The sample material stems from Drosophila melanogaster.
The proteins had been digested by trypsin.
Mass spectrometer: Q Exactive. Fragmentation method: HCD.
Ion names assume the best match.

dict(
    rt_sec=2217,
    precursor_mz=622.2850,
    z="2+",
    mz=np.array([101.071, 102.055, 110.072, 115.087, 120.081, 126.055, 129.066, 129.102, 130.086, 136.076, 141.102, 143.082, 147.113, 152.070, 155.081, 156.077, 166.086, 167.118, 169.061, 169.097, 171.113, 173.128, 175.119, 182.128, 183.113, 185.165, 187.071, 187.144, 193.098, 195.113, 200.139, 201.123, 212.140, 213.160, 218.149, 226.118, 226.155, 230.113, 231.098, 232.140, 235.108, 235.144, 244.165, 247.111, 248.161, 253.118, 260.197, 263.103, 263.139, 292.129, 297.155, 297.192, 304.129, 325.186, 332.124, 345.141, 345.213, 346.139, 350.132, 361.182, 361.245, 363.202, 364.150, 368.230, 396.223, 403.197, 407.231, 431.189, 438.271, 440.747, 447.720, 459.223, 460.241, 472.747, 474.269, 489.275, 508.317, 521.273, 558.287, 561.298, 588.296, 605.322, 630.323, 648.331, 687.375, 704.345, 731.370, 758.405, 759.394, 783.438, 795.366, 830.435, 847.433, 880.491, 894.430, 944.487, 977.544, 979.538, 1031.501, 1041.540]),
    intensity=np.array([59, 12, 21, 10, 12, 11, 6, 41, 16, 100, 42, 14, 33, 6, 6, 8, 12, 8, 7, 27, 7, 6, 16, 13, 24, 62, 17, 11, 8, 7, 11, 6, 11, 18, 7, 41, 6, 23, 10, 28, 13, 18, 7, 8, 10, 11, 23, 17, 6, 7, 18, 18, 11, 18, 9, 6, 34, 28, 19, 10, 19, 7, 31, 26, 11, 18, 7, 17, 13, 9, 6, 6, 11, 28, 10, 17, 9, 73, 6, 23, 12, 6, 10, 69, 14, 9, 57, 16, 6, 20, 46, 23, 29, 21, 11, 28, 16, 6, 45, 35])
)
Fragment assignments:
175.119 → y1 +R
232.140 → y2 +G
361.182 → y3 +E
474.269 → y4 +I
561.298 → y5 +S
648.331 → y6 +S
795.366 → y7 +M(+15.99)
894.430 → y8 +V
447.720 → y8(2+)
187.071 → b2 +EG
350.132 → b3 +Y
630.323 → y6-H2O
731.370 → y7-CH4SO
830.435 → y8-CH4SO
169.061 → b2-H2O
332.124 → b3-H2O
431.189 → b4-H2O
102.055 → a1
136.076 → immonium Y
Proposed sequence: EGYVM(+15.99)SSIEGR (confident)
Mods: oxidation on M5 | Calculated monoisotopic mass: 1242.5551 Da | Intensity explained: 26% | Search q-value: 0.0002 | Protein: Mitotic checkpoint protein BUB3 (Bub3, Q9XYF7) | Position in protein: 192-202 | Taxon: Drosophila melanogaster